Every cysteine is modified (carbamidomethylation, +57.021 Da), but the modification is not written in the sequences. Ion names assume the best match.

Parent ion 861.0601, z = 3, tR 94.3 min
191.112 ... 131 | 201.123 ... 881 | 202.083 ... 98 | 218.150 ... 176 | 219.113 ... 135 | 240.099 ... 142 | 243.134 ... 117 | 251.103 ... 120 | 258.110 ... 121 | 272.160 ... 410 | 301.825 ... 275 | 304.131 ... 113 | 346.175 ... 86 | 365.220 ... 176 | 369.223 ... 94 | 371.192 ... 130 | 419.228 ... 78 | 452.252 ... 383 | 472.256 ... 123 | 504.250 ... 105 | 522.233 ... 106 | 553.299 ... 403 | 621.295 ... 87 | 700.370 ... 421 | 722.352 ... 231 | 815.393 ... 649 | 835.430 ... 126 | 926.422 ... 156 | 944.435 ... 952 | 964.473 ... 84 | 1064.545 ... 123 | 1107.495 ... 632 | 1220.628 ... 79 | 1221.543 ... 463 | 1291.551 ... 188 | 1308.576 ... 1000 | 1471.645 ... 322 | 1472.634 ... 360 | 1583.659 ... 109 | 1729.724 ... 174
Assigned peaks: 218.150: y2, 365.220: y3, 452.252: y4, 553.299: y5, 700.370: y6, 815.393: y7, 944.435: y8, 1107.495: y9, 1221.543: y10, 1308.576: y11, 1471.645: y12, 201.123: b2, 272.160: b3, 419.228: b4, 926.422: y8-18, 1291.551: y11-17, 472.256: b5-18, 722.352: b7-18, 835.430: b8-18, 964.473: b9-18, 202.083: internal SN, 219.113: internal AF, 240.099: internal EQ-18, 243.134: internal LE, 251.103: internal SY, 258.110: internal EQ, 371.192: internal LEQ
Peptide call: TVAFASYLEQYSNYEDFTSFAK
Confidence: 90%
Monoisotopic mass: 2580.1697 Da | Mass error: -4.3 ppm | Bond coverage: 14 of 21 | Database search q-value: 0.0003 | Organism: Sordaria macrospora | Measured neutral mass: 2580.158 Da | Order not shown by the fragments: T1-V2, A5-Q10, A21-K22

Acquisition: The sample material stems from Sordaria macrospora. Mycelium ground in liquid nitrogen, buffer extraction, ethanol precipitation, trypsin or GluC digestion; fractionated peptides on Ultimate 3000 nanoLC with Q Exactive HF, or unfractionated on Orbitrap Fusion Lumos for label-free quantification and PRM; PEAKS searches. The sample: strain: R19027 (wild type); genotype: wild type; genome: PRJNA391581; material: mycelium; time: 7 days; medium: BMM liquid medium; method: trypsin digestion, pH 8. Peptides were generated by digestion with trypsin.